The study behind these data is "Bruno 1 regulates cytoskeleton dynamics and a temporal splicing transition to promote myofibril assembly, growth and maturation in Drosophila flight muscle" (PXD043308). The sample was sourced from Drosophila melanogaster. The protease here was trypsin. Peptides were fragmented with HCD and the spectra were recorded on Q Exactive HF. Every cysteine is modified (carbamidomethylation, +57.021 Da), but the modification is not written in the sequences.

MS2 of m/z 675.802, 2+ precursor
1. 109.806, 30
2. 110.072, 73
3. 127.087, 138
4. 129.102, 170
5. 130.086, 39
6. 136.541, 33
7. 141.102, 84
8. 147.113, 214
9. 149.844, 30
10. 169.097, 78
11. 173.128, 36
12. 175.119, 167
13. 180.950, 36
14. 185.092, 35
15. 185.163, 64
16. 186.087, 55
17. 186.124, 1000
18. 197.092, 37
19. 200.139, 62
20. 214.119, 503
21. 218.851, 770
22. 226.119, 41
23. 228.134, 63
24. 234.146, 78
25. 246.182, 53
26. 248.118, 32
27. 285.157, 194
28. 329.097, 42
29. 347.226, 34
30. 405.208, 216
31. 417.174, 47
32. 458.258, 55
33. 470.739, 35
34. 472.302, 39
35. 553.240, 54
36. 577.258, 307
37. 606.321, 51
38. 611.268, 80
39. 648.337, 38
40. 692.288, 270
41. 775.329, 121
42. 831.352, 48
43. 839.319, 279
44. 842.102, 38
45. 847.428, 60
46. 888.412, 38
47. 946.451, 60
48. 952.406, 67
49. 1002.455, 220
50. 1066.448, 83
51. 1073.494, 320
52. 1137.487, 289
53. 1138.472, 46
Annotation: y1 +R at 175.119, y3 +TE at 405.208, y5 +GD at 577.258, y6 +D at 692.288, y7 +M[+15.9949] at 839.319, y8 +L at 952.406, y9 +N at 1066.448, y10 +A at 1137.487, b2 +NV at 214.119, b3 +A at 285.157, y8-CH4SO at 888.412, y9-CH4SO at 1002.455, b2-NH3 at 197.092, a2 at 186.124, internal-AN at 186.087, internal-NL-CO at 200.139, internal-NL at 228.134
Possible sequences:
#1 NVANLM[+15.9949]DGDTER | very high, 99%
Elemental formula: C52H87N17O23S
Share of listed intensity explained: 55%
Cleavages seen: 8 of 11
Protein: Limpet, isoform K (Lmpt, Q7KUQ6)
Protein positions: 796-807
Precursor neutral mass: 1349.589 Da
Order taken from the database: N1-V2, G8-D9, T10-E11